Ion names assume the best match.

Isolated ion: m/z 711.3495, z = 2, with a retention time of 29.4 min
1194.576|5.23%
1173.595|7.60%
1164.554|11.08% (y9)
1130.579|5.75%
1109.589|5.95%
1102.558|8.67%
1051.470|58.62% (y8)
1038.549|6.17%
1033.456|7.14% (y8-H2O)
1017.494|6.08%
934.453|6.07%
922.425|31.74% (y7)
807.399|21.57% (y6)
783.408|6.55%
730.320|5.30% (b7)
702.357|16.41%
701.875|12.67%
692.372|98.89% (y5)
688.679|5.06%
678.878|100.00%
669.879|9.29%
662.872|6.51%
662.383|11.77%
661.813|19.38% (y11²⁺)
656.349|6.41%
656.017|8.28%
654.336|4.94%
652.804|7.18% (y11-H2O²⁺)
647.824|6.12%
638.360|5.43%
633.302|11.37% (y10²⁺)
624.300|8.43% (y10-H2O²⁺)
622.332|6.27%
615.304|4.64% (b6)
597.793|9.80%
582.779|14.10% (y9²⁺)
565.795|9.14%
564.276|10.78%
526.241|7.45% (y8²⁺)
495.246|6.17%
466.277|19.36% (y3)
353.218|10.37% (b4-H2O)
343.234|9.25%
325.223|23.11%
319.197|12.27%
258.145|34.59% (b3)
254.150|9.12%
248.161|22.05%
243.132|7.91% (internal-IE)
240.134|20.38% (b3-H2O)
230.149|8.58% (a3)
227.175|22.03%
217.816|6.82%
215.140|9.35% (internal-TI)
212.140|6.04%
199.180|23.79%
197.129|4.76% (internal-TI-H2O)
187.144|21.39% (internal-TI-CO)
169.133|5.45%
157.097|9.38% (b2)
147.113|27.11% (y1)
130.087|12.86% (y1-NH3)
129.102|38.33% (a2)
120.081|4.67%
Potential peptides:
#1 VGTIEDDPEYRK - 99%
Elemental formula: C61H96N16O23
Calculated mass: 1420.6834 Da
Precursor error: +0.7 ppm
Matched intensity: 55%
Backbone bonds with an ion: 9 of 11
Organism: Mus musculus
Likely co-fragmented peptide: LLLM(ox)SRNEEATK (2+), giving b2 227.175, y2 248.161, y3 319.197, y8 934.453, b9 1102.558, b10 1173.595, y10 1194.576

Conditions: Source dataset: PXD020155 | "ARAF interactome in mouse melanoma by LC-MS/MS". Material from Mus musculus was analysed. Sample details: strain: NRAS-mutated mouse melanoma cells; material: cultured melanoma cells; medium: HAM F-12 with 10% fetal bovine serum; extract: anti-ARAF immunoprecipitation, on-bead tryptic digest. For digestion, trypsin was used. How were the spectra acquired? On Q Exactive HF-X, using HCD.